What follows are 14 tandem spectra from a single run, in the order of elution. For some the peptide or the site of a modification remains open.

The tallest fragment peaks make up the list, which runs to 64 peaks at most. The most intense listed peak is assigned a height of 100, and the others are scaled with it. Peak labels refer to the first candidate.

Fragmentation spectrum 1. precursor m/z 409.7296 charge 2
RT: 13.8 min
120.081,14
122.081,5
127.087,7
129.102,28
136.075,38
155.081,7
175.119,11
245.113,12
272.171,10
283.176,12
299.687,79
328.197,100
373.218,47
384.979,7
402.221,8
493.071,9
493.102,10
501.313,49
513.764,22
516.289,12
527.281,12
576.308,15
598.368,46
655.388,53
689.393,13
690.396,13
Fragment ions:
| m/z | ion |
|---|---|
| 175.119 | y1+ +R |
| 272.171 | y2+ +P |
| 373.218 | y3+ +T |
| 501.313 | y4+ +K |
| 598.368 | y5+ +P |
| 299.687 | y5++ |
| 655.388 | y6+ +G |
| 328.197 | y6++ |
| 127.087 | internal-GP-CO |
| 155.081 | internal-GP |
| 283.176 | internal-GPK |
| 136.075 | Imm-Y |
ID: YGPKTPR (confidence 98%)
Calculated mass: 817.4446 Da | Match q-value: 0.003

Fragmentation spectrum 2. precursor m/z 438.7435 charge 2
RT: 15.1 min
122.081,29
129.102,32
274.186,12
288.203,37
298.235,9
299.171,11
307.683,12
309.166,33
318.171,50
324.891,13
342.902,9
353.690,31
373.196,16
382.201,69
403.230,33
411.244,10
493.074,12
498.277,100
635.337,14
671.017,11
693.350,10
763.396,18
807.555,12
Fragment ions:
| m/z | ion |
|---|---|
| 274.186 | y2+ +VR |
| 411.244 | y3+ +H |
| 498.277 | y4+ +S |
| 635.337 | y5+ +H |
| 318.171 | y5++ |
| 353.690 | y6++ +A |
| 763.396 | y7+ +G |
| 382.201 | y7++ |
| 309.166 | y5-H2O++ |
| 373.196 | y7-H2O++ |
ID: IGAHSHVR (confidence 98%)
Calculated mass: 875.4726 Da | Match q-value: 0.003

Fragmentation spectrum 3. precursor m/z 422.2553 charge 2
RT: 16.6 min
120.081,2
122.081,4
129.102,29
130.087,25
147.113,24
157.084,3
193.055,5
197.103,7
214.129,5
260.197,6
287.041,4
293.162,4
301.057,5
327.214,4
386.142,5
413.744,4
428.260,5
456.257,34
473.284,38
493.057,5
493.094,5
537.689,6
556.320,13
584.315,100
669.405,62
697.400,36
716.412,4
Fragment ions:
| m/z | ion |
|---|---|
| 147.113 | y1+ +K |
| 260.197 | y2+ +L |
| 214.129 | b2+ +GR |
| 327.214 | b3+ +L |
| 456.257 | b4+ +E |
| 584.315 | b5+ +Q |
| 697.400 | b6+ +L |
| 129.102 | y1-H2O+ |
| 130.087 | y1-NH3+ |
| 197.103 | b2-NH3+ |
| 428.260 | a4+ |
| 556.320 | a5+ |
| 669.405 | a6+ |
| 413.744 | p-NH3++ |
ID: GRLEQLK (confidence 85%); or something unlisted (confidence 15%)
Calculated mass: 842.4974 Da | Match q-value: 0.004

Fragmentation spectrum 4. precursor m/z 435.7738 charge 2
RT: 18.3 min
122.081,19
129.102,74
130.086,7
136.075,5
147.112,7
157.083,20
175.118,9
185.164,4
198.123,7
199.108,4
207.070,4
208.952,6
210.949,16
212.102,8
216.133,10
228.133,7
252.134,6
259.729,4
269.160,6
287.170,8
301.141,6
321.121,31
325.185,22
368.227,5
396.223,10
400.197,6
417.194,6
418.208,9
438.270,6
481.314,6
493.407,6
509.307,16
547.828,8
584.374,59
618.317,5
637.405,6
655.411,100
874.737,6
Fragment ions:
| m/z | ion |
|---|---|
| 147.112 | y1+ +K |
| 584.374 | y5+ |
| 655.411 | y6+ +A |
| 216.133 | b2+ +SK |
| 287.170 | b3+ +A |
| 129.102 | y1-H2O+ |
| 130.086 | y1-NH3+ |
| 198.123 | b2-H2O+ |
| 199.108 | b2-NH3+ |
| 269.160 | b3-H2O+ |
| 325.185 | internal-PNL |
| 396.223 | internal-APNL |
| 438.270 | internal-PNLL |
ID: SKAPNLLK (confidence 45%); or something unlisted (confidence 55%)

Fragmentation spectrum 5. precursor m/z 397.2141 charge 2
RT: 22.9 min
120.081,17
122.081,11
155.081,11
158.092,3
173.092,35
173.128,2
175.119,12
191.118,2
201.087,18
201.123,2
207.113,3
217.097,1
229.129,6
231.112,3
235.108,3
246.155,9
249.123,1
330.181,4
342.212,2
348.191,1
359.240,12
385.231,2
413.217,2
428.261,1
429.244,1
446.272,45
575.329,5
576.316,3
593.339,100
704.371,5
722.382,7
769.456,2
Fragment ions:
| m/z | ion |
|---|---|
| 175.119 | y1+ +R |
| 246.155 | y2+ +A |
| 359.240 | y3+ +L |
| 446.272 | y4+ +S |
| 593.339 | y5+ +F |
| 722.382 | y6+ +E |
| 201.087 | b2+ +AE |
| 158.092 | y1-NH3+ |
| 229.129 | y2-NH3+ |
| 342.212 | y3-NH3+ |
| 428.261 | y4-H2O+ |
| 429.244 | y4-NH3+ |
| 575.329 | y5-H2O+ |
| 576.316 | y5-NH3+ |
| 704.371 | y6-H2O+ |
| 173.092 | a2+ |
| 173.128 | internal-SL-CO |
| 201.123 | internal-SL |
| 207.113 | internal-FS-CO |
| 217.097 | internal-FS-H2O |
| 235.108 | internal-FS |
| 330.181 | internal-FSL-H2O |
| 348.191 | internal-FSL |
| 120.081 | Imm-F |
ID: AEFSLAR (confidence 99%)
Calculated mass: 792.4130 Da | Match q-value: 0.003

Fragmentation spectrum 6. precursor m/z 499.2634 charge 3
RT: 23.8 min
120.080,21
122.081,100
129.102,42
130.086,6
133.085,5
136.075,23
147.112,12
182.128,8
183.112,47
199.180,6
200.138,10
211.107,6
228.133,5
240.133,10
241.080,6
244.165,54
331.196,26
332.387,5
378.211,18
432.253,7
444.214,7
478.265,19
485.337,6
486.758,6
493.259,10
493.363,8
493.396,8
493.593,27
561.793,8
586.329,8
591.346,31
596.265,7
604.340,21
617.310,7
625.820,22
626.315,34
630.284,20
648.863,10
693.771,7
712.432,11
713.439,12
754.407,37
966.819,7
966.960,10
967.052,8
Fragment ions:
| m/z | ion |
|---|---|
| 147.112 | y1+ +K |
| 244.165 | y2+ +P |
| 331.196 | y3+ +S |
| 478.265 | y4+ +F |
| 591.346 | y5+ +L |
| 754.407 | y6+ +Y |
| 228.133 | b2+ +QV |
| 129.102 | y1-H2O+ |
| 130.086 | y1-NH3+ |
| 561.793 | y9-H2O++ |
| 625.820 | y10-H2O++ |
| 626.315 | y10-NH3++ |
| 211.107 | b2-NH3+ |
| 596.265 | b5-H2O+ |
| 444.214 | b7-H2O++ |
| 200.138 | a2+ |
| 493.259 | p-H2O+++ |
| 120.080 | Imm-F |
| 136.075 | Imm-Y |
ID: QVQEEKYLFSPK (confidence 99%)
Calculated mass: 1494.7718 Da | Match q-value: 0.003

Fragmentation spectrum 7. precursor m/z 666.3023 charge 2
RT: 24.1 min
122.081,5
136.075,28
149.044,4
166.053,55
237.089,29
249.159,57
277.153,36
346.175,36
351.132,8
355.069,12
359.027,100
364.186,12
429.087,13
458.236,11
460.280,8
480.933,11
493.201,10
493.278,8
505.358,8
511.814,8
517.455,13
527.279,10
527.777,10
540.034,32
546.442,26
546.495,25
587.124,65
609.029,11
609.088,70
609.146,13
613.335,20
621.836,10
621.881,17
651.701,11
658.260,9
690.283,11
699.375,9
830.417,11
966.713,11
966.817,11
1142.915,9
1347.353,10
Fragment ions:
| m/z | ion |
|---|---|
| 166.053 | y1+ +M[+15.9949] |
| 237.089 | y2+ +A |
| 351.132 | y3+ +N |
| 277.153 | b2+ +YL |
| 364.186 | b3+ +S |
| 346.175 | b3-H2O+ |
| 249.159 | a2+ |
| 136.075 | Imm-Y |
ID: YLSLGTM[+15.9949]AQNAM[+15.9949] (confidence 80%); or something unlisted (confidence 20%)

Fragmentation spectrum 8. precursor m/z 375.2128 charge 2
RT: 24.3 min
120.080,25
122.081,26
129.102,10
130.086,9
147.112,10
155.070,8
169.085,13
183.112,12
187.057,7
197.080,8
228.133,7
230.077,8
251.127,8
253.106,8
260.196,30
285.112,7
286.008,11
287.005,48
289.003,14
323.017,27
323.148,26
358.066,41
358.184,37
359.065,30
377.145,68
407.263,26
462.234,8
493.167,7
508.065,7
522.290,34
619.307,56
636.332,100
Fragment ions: no assignments
ID: not identified

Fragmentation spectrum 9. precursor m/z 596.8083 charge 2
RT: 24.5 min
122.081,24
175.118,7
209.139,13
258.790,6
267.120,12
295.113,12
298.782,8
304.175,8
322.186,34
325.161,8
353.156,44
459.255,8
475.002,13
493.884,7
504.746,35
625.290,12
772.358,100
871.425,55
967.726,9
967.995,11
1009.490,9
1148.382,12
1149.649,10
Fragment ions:
| m/z | ion |
|---|---|
| 175.118 | y1+ +R |
| 625.290 | y5+ |
| 772.358 | y6+ +F |
| 871.425 | y7+ +V |
| 504.746 | y8++ +H |
| 322.186 | b3+ +ALH |
| 304.175 | b3-H2O+ |
ID: ALHVFSEAYR (confidence 98%)
Calculated mass: 1191.6037 Da | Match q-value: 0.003

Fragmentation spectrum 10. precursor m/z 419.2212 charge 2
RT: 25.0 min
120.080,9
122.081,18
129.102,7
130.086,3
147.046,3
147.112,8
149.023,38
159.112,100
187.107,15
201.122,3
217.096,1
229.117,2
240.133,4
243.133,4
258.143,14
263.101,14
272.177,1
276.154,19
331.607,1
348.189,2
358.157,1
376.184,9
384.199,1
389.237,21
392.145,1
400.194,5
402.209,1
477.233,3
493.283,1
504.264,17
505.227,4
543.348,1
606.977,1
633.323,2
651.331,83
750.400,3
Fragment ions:
| m/z | ion |
|---|---|
| 147.112 | y1+ +K |
| 276.154 | y2+ +E |
| 389.237 | y3+ +I |
| 504.264 | y4+ +D |
| 651.331 | y5+ +F |
| 750.400 | y6+ +V |
| 187.107 | b2+ +SV |
| 129.102 | y1-H2O+ |
| 130.086 | y1-NH3+ |
| 258.143 | y2-H2O+ |
| 633.323 | y5-H2O+ |
| 159.112 | a2+ |
| 201.122 | internal-DI-CO |
| 229.117 | internal-DI |
| 243.133 | internal-IE |
| 263.101 | internal-FD |
| 358.157 | internal-DIE |
| 376.184 | internal-FDI |
| 505.227 | internal-FDIE |
| 120.080 | Imm-F |
ID: SVFDIEK (confidence 98%)
Calculated mass: 836.4280 Da | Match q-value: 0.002

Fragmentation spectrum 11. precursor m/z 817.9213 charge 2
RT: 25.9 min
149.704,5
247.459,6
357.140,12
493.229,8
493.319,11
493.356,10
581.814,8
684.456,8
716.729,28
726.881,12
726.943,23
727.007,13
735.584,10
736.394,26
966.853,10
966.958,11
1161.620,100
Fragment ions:
| m/z | ion |
|---|---|
| 736.394 | y6+ |
| 1161.620 | y10+ |
ID: VSEGTPSQISFNQLK (confidence 60%); or something unlisted (confidence 40%)

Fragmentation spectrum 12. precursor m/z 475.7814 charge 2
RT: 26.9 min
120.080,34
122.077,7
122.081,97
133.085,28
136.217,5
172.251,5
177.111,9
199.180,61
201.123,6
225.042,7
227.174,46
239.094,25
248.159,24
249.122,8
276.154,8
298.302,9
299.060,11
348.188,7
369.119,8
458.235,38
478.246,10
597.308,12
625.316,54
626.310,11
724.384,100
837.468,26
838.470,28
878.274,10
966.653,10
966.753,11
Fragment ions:
| m/z | ion |
|---|---|
| 248.159 | y2+ +TK |
| 478.246 | y4+ +TE |
| 625.316 | y5+ +F |
| 724.384 | y6+ +V |
| 837.468 | y7+ +L |
| 227.174 | b2+ +IL |
| 199.180 | a2+ |
| 249.122 | internal-FT |
| 348.188 | internal-VFT |
| 120.080 | Imm-F |
ID: ILVFTETK (confidence 95%)
Calculated mass: 949.5484 Da | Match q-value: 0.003

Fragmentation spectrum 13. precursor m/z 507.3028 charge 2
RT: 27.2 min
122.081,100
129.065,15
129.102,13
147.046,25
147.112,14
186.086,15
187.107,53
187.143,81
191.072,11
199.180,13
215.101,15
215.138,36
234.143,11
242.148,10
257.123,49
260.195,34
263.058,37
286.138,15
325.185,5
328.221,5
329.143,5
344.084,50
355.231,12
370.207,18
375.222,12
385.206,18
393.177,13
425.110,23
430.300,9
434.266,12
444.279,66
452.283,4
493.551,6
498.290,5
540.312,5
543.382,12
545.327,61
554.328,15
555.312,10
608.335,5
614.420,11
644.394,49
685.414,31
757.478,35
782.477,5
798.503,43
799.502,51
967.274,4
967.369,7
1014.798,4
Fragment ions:
| m/z | ion |
|---|---|
| 147.112 | y1+ +K |
| 260.195 | y2+ +I |
| 375.222 | y3+ +D |
| 545.327 | y5+ +GL |
| 644.394 | y6+ +V |
| 757.478 | y7+ +L |
| 129.065 | b2+ +AG |
| 257.123 | b3+ +Q |
| 370.207 | b4+ +L |
| 129.102 | y1-H2O+ |
| 434.266 | y8-H2O++ |
| 498.290 | p-H2O++ |
| 286.138 | internal-GLD |
| 385.206 | internal-VGLD |
ID: AGQLVGLDIK (confidence 98%)
Calculated mass: 1012.5917 Da | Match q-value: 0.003

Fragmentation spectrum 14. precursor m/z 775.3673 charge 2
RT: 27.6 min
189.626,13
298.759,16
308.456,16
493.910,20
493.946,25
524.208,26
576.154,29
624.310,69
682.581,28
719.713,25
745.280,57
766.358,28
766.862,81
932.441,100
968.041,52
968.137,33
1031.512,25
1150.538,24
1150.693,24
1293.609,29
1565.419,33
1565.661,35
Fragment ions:
| m/z | ion |
|---|---|
| 932.441 | y8+ |
| 1031.512 | y9+ +V |
| 1293.609 | y11+ +DF |
| 766.358 | p-H2O++ |
| 766.862 | p-NH3++ |
ID: QQDFVEEFSAPPR (confidence 80%); or something unlisted (confidence 20%)

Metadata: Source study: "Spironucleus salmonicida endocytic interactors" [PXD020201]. The sample comes from Spironucleus salmonicida. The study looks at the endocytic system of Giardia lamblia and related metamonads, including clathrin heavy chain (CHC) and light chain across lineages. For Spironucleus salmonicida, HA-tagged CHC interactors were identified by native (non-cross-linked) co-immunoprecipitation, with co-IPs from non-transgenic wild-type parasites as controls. Native anti-HA co-immunoprecipitation from wild-type and HA-CHC transgenic S. salmonicida trophozoites without cross-linking; SDS-PAGE, Instant blue staining, in-gel trypsin digestion; label-free LC-MS/MS on Orbitrap Fusion Lumos; Scaffold spectral-count filtering. The proteins were cleaved with trypsin. The instrument was Orbitrap Fusion Lumos.